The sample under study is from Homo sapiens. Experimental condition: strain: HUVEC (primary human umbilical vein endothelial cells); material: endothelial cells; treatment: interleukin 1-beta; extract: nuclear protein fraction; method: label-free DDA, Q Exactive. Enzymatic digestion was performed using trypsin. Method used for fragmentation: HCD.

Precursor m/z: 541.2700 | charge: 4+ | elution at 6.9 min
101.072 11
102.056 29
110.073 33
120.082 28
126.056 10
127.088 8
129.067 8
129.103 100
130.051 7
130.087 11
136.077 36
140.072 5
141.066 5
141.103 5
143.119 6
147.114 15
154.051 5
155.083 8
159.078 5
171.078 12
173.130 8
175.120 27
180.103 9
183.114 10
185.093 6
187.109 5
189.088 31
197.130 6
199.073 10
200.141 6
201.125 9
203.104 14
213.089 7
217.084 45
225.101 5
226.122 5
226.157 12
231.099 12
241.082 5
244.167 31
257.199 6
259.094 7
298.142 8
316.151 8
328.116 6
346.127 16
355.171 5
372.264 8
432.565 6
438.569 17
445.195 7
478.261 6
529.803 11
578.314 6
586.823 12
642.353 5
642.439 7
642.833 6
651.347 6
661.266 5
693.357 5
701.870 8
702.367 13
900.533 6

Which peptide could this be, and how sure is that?
SEVSEEVTENGTEEAAKKPK (near certain)

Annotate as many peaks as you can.
imm. E at 102.056, y1-H2O at 129.103, y1-NH3 at 130.087, y1 at 147.114, a2 at 189.088, b2-H2O at 199.073, b2 at 217.084, y2-H2O at 226.157, y2 at 244.167, b3-H2O at 298.142, b3 at 316.151, internal-SEE-H2O at 328.116, internal-SEE at 346.127, y3 at 372.264, internal-EVSE at 445.195, y10++ at 529.803, y11-NH3++ at 578.314, y11++ at 586.823, y6 at 642.439, y12-NH3++ at 642.833, y12++ at 651.347, b6 at 661.266, y13-NH3++ at 693.357, y13++ at 701.870, y13++ isotope at 702.367, y8 at 900.533

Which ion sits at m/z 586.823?
m/z 586.823 represents y11++, namely the last 11 residues (NGTEEAAKKPK), charge 2+.

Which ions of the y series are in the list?
y1, y2, y3, y6, y8, y10, y11, y12 and y13.

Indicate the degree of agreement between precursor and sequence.
The m/z calculates to 541.2669, so the error is +5.7 ppm.